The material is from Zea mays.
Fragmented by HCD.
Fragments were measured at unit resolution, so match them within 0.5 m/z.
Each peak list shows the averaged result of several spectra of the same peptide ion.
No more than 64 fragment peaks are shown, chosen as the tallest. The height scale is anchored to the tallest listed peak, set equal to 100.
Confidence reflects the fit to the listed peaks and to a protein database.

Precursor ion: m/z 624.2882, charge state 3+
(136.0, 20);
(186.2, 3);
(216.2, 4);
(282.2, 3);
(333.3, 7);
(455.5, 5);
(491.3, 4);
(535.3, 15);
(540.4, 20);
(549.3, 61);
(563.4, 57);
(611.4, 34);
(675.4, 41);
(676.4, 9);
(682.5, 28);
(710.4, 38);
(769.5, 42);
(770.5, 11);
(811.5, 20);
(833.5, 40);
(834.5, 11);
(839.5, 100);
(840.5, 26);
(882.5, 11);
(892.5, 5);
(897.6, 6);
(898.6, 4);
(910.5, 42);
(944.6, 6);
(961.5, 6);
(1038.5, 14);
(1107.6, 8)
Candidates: {"RYNEFEAQSAANM[+15.9949]APR": 0.90}
Mods: oxidation on M13 | Calculated mass: 1869.8428 Da | Matched intensity: 71% | Backbone bonds with an ion: 6 of 15 | Stretches of unproven order: R1-E4, S9-A10, A11-R16
Ions assigned:
(136.0, 20) <Imm-Y>;
(186.2, 3) <?>;
(216.2, 4) <?>;
(282.2, 3) <b4²⁺>;
(333.3, 7) <?>;
(455.5, 5) <?>;
(491.3, 4) <?>;
(535.3, 15) <a4>;
(540.4, 20) <?>;
(549.3, 61) <?>;
(563.4, 57) <b4 or b9²⁺>;
(611.4, 34) <?>;
(675.4, 41) <y6>;
(676.4, 9) <y6 isotope>;
(682.5, 28) <a5 or b12-H2O²⁺>;
(710.4, 38) <b5>;
(769.5, 42) <?>;
(770.5, 11) <?>;
(811.5, 20) <a6>;
(833.5, 40) <y8>;
(834.5, 11) <y8 isotope>;
(839.5, 100) <b6>;
(840.5, 26) <b6 isotope>;
(882.5, 11) <a7>;
(892.5, 5) <b7-H2O>;
(897.6, 6) <?>;
(898.6, 4) <?>;
(910.5, 42) <b7>;
(944.6, 6) <y9-NH3>;
(961.5, 6) <y9>;
(1038.5, 14) <b8>;
(1107.6, 8) <b9-H2O>